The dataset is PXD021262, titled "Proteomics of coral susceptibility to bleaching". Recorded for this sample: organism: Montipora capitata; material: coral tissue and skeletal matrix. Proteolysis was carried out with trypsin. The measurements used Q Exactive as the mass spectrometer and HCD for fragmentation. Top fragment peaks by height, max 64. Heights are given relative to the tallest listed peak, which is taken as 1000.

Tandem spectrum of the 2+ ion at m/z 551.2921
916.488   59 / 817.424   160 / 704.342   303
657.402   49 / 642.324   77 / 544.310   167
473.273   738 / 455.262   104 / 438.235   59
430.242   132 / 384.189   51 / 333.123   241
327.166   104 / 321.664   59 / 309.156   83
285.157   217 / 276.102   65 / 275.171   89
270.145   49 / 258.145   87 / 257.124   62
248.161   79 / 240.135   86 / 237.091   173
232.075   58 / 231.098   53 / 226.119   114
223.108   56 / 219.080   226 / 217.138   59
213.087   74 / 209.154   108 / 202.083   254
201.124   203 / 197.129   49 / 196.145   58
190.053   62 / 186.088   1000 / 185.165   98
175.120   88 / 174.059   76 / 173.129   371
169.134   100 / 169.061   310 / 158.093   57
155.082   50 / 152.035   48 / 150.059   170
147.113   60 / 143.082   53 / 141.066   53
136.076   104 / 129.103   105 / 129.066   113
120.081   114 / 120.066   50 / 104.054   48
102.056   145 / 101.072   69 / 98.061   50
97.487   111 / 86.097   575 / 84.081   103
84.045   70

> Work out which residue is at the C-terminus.
Lysine [K].

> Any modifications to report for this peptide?
Yes (carbamidomethylation on C5).

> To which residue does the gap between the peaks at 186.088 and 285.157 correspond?
Observed difference: 99.069. Matching residue: valine (V). Residue mass: 99.068.

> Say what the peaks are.
84.045: imm. Q-NH3
84.081: imm. K-NH3
86.097: imm. L/I
101.072: imm. Q
129.066: GA internal
129.103: y1-H2O
147.113: y1
155.082: PG internal
158.093: a2
169.061: b2-NH3
186.088: b2
226.119: APG internal
232.075: C(+57.02)A internal
248.161: y2
285.157: b3
327.166: PGAT internal
455.262: y5-H2O
473.273: y5
544.310: y6
704.342: y7
817.424: y8
916.488: y9

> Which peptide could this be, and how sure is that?
GQVIC(+57.02)APGATK
Assignment confidence: firm, 99%

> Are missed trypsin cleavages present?
The peptide contains none.

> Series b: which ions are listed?
b2 and b3.

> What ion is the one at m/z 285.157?
m/z 285.157 is identified as b3, representing the first 3 residues (GQV), charge 1+.

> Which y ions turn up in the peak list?
y1, y2, y5, y6, y7, y8 and y9.